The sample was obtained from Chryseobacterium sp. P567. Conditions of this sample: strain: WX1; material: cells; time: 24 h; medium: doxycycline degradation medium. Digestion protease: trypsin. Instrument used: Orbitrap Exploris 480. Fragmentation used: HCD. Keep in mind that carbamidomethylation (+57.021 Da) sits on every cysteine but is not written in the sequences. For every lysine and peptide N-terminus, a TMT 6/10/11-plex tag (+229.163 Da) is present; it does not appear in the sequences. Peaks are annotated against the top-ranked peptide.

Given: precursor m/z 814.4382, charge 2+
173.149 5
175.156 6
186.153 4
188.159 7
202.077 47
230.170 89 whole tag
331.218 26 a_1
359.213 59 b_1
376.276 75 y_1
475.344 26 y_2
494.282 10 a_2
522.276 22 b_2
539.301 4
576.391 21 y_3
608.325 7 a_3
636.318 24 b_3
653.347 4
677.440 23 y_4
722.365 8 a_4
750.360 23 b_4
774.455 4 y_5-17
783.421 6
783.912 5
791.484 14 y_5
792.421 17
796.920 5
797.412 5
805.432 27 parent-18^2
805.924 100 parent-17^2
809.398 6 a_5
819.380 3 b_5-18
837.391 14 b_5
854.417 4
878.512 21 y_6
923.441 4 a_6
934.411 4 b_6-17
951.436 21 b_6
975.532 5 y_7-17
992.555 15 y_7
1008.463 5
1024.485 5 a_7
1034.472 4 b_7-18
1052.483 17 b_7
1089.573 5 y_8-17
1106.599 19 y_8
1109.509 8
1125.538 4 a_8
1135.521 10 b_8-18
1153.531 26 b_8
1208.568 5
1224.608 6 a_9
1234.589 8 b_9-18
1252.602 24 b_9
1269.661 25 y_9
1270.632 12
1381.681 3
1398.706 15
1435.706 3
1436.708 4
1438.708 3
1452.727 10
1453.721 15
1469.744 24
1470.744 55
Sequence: EYNNSNTTVK
Chance of being right: 99%
Formula: C64[13C]8H116N16[15N]2O24; Calculated monoisotopic mass: 1626.8619 Da; Mass error: -0.0 ppm; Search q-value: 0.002; Measured neutral mass: 1626.862 Da